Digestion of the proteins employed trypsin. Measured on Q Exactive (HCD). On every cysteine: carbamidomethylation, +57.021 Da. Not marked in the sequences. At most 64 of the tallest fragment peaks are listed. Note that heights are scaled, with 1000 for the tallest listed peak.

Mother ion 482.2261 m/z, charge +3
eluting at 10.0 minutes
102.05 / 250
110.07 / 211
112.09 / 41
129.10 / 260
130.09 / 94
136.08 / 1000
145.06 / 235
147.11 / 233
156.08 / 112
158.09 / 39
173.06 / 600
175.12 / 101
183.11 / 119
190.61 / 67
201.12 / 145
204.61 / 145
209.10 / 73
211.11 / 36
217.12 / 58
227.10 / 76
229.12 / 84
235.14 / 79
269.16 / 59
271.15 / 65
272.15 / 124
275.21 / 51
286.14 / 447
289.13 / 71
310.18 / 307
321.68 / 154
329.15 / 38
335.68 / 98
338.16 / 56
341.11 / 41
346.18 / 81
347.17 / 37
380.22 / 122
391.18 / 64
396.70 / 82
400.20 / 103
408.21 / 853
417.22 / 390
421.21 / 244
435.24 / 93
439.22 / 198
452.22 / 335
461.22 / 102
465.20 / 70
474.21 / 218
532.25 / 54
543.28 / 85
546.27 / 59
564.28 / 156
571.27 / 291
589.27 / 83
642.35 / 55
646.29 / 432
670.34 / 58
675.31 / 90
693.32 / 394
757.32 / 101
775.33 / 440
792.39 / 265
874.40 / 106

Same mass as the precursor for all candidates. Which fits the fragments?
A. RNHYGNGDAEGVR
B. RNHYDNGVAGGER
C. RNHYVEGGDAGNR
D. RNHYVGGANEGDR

Option C. Matching the b and y ions to the spectrum gives 7 for A, 7 for B, 16 for C and 11 for D.

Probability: 99%
Peak labels:
102.05,Imm-E
110.07,Imm-H
112.09,Imm-R-NH3
136.08,Imm-Y
145.06,int GD-CO
158.09,y1-NH3
173.06,int GD
175.12,y1
201.12,int VE-CO
204.61,b3++
211.11,int VE-H2O
229.12,int VE
271.15,b2
286.14,b4++
329.15,y3-NH3
335.68,b5++
346.18,y3
380.22,a3
391.18,b3-NH3
400.20,b6++
408.21,b3
417.22,y4
532.25,y5
543.28,a4
571.27,b4
589.27,y6
642.35,a5
646.29,y7
670.34,b5
757.32,y8-H2O
775.33,y8
874.40,y9